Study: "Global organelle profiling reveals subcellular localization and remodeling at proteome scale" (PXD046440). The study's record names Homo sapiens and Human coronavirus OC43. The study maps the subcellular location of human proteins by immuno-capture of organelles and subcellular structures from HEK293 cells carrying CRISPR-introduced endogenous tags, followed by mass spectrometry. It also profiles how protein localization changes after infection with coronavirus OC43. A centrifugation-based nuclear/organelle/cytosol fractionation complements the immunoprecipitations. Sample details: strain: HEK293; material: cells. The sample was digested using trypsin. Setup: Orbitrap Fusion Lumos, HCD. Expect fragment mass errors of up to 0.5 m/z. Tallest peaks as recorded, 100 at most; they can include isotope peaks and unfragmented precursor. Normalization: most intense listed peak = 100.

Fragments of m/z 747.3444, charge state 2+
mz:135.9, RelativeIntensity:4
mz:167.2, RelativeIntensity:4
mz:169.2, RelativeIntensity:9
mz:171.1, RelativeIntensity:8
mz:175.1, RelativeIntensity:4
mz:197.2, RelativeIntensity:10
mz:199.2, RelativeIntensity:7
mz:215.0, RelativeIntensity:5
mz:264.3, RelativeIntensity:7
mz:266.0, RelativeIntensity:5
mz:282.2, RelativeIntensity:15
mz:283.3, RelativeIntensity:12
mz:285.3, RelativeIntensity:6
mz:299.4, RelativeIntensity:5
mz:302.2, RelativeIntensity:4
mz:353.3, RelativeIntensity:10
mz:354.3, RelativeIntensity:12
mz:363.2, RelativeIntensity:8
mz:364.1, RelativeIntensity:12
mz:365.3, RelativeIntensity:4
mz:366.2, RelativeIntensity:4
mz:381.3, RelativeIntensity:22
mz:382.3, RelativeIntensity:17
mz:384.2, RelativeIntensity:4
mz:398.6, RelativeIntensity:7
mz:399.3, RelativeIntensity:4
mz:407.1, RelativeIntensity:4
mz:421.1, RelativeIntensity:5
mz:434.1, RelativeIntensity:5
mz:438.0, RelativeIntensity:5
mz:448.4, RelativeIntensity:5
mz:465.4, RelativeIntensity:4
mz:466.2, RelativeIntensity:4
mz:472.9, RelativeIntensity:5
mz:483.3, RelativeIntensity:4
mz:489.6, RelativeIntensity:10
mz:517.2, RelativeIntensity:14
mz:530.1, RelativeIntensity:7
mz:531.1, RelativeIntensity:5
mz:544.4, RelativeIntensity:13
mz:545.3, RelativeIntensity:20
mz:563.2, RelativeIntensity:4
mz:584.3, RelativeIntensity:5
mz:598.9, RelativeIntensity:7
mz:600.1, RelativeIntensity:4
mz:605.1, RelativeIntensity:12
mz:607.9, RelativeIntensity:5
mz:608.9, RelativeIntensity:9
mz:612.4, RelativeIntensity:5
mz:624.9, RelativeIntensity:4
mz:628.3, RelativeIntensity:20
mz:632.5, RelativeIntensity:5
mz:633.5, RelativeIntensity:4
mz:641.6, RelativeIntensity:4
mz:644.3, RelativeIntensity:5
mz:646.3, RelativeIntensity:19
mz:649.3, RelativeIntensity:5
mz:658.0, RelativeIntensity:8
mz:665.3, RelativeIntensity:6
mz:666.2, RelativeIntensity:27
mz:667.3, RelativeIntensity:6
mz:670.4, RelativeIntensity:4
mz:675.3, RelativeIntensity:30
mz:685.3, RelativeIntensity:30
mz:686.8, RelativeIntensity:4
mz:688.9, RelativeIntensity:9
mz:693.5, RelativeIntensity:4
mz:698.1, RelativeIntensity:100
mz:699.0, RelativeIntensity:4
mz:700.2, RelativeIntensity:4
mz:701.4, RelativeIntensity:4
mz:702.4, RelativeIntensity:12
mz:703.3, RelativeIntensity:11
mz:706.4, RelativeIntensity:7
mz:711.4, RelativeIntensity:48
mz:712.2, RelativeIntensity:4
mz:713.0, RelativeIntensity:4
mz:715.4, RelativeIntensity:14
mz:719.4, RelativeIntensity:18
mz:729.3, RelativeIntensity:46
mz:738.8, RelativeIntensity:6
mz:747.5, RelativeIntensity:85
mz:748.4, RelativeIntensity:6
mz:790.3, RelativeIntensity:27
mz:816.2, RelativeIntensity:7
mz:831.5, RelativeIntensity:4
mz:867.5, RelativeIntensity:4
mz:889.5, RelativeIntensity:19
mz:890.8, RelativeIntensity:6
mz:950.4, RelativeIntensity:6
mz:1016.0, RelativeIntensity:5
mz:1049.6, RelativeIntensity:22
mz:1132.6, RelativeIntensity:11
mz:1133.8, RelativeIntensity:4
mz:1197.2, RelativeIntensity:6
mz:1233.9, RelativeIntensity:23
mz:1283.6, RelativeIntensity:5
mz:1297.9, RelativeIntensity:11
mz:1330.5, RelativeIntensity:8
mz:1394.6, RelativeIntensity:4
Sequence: VPTM[Oxidation]C[Carbamidomethyl]VDWSNIR
Estimated confidence: confident
Mods: oxidation on M4 and carbamidomethylation on C5 | Chemical formula: C63H100N18O20S2 | Cleavages seen: 7 of 11 | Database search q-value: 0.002 | Protein: RAF proto-oncogene serine/threonine-protein kinase (RAF1, P04049)
Assignments:
- 169.2: a2
- 175.1: y1
- 197.2: b2
- 384.2: y3-18
- 605.1: b5
- 675.3: y5
- 688.9: y11-18(2+)
- 698.1: y11(2+)
- 790.3: y6
- 889.5: y7
- 1049.6: y8
- 1394.6: y11